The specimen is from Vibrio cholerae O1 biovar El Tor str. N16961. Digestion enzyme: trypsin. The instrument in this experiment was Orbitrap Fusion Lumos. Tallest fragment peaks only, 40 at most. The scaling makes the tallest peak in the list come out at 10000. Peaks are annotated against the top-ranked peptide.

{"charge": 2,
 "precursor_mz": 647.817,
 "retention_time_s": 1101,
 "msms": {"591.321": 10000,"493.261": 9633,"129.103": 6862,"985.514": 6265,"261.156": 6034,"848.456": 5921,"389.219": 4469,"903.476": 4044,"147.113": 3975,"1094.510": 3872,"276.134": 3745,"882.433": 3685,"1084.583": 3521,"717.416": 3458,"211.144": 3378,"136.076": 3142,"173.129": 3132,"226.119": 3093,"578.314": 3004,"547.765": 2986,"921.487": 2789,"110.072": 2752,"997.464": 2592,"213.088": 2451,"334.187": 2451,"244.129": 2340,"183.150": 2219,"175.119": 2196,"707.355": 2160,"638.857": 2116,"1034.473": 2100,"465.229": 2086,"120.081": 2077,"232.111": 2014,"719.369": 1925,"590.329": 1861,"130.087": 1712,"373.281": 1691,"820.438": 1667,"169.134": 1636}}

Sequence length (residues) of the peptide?
11 residues long.

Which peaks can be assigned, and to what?
y1 175.119; y5 590.329; y6 719.369; y7 882.433; y8 997.464; y9 1094.510; y9++ 547.765; a2 173.129; immonium Y 136.076

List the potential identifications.
SLPDYELTNSR
Reliability: 99%
Apparently also in the isolation window: IPVHMIETINK, charge 2, m/z 647.86; its peaks: y1 147.113; b2 211.144; y2 261.156; b5 578.314; y6 717.416; b7 820.438; y7 848.456; b8 921.487; y8 985.514; y9 1084.583